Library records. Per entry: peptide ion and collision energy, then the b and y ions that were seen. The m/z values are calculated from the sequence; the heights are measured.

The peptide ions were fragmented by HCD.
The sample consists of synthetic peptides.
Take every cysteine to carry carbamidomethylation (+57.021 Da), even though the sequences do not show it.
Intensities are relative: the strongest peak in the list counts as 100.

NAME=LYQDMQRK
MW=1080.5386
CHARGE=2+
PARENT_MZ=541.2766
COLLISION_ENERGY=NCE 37
m/z	intensidad	asignación
147.113	7	y1
277.155	11	b2
281.660	3	y4 2+
303.214	7	y2
403.203	10	y6 2+
431.272	10	y3
484.735	27	y7 2+
562.313	42	y4
677.340	66	y5
805.398	100	y6
968.462	29	y7
END

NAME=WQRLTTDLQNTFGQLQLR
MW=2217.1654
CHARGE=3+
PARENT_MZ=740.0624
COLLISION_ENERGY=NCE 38
m/z	intensidad	asignación
175.119	27	y1
288.203	11	y2
315.145	3	b2
416.262	14	y3
451.230	8	b7 2+
471.246	8	b3
507.772	2	b8 2+
529.346	20	y4
584.330	3	b4
657.404	14	y5
685.378	5	b5
714.426	79	y6
786.426	3	b6
861.494	52	y7
901.453	100	b7
962.542	20	y8
1014.537	21	b8
1016.550	2	y17 2+
1076.585	26	y9
1142.595	12	b9
1204.643	2	y10
1256.638	3	b10
END

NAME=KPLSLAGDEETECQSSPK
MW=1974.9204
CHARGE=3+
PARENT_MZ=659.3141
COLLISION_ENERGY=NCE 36
m/z	intensidad	asignación
147.113	69	y1
226.155	47	b2
244.166	100	y2
331.198	38	y3
339.239	22	b3
418.230	34	y4
539.355	22	b5
546.288	30	y5
610.392	26	b6
706.319	72	y6
782.441	66	b8
835.361	51	y7
911.483	46	b9
936.409	58	y8
1040.526	25	b10
1065.452	16	y9
END

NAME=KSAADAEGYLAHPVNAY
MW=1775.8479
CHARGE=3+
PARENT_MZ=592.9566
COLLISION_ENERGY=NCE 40
m/z	intensidad	asignación
182.081	100	y1
216.134	4	b2
253.118	15	y2
287.171	5	b3
358.208	7	b4
473.235	18	b5
544.273	20	b6
563.282	6	y5
607.794	12	b12 2+
656.320	4	b13 2+
673.315	7	b7
700.341	1	y6
705.854	4	b14 2+
730.337	16	b8
762.876	5	b15 2+
771.378	1	y7
798.394	1	b16 2+
884.462	2	y8
893.400	14	b9
1006.484	5	b10
1077.521	24	b11
1214.580	8	b12
END

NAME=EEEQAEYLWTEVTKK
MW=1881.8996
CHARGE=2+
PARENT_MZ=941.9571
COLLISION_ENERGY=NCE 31
m/z	intensidad	asignación
147.113	15	y1
259.092	48	b2
275.208	21	y2
376.255	45	y3
388.135	18	b3
475.324	32	y4
584.324	5	y9 2+
587.231	21	b5
604.366	22	y5
705.414	67	y6
716.273	15	b6
748.393	3	y12 2+
812.914	7	y13 2+
879.337	7	b7
891.493	100	y7
1004.578	60	y8
1167.641	85	y9
1296.683	60	y10
1367.721	62	y11
1495.779	10	y12
1624.822	8	y13
END

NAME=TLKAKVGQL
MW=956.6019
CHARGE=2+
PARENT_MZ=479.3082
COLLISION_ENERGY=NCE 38
m/z	intensidad	asignación
132.102	15	y1
215.139	20	b2
260.160	7	y2
317.182	5	y3
343.234	2	b3
349.732	4	b7 2+
372.242	22	y7 2+
413.761	1	b8 2+
414.271	10	b4
416.250	9	y4
428.784	5	y8 2+
542.366	3	b5
544.345	33	y5
615.382	81	y6
641.434	3	b6
698.456	6	b7
743.477	100	y7
826.515	1	b8
856.561	2	y8
END

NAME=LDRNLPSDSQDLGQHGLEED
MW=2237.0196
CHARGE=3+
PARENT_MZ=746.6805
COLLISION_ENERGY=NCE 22
m/z	intensidad	asignación
134.045	16	y1
263.087	19	y2
355.203	3	b6 2+
392.130	9	y3
442.691	4	y8 2+
456.233	7	b8 2+
499.749	11	b9 2+
563.778	13	b10 2+
612.346	34	b5
620.776	3	y11 2+
621.291	37	b11 2+
677.833	19	b12 2+
699.294	7	y6
706.344	3	b13 2+
770.374	3	b14 2+
796.431	6	b7
813.848	15	y15 2+
838.903	8	b15 2+
867.414	14	b16 2+
884.374	39	y8
911.458	14	b8
923.956	53	b17 2+
988.477	100	b18 2+
997.458	13	y9
998.490	12	b9
1052.998	27	b19 2+
1112.485	17	y10
1126.549	4	b10
1240.544	3	y11
1241.576	10	b11
END

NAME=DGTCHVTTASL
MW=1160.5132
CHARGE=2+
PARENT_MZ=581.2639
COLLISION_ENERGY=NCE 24
m/z	intensidad	asignación
132.102	56	y1
219.134	100	y2
290.171	12	y3
391.219	7	y4
472.201	19	b9 2+
515.717	38	b10 2+
670.261	10	b6
771.309	16	b7
872.357	21	b8
943.394	62	b9
1030.426	27	b10
END

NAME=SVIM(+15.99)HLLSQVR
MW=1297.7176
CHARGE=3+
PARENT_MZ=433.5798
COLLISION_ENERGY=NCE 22
m/z	intensidad	asignación
175.119	2	y1
187.108	17	b2
274.187	1	y2
292.647	1	b5 2+
300.192	1	b3
349.189	1	b6 2+
358.227	1	y6 2+
402.246	2	y3
426.756	15	y7 2+
489.278	11	y4
500.274	14	y8 2+
556.816	100	y9 2+
584.286	1	b5
602.362	9	y5
606.350	4	y10 2+
697.370	2	b6
715.446	4	y6
852.505	6	y7
END

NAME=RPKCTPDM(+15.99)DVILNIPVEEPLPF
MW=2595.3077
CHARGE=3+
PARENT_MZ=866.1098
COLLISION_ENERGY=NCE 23
m/z	intensidad	asignación
166.086	1	y1
254.161	3	b2
263.139	100	y2
376.223	2	y3
473.276	6	y4
608.776	2	b10 2+
740.387	1	b6
778.882	10	b13 2+
835.424	20	b14 2+
855.414	1	b7
883.950	2	b15 2+
927.482	4	y8
933.484	6	b16 2+
998.006	7	b17 2+
1062.527	20	b18 2+
1111.053	8	b19 2+
1154.609	4	y10
1167.595	48	b20 2+
1329.629	1	b11
1669.840	4	b14
END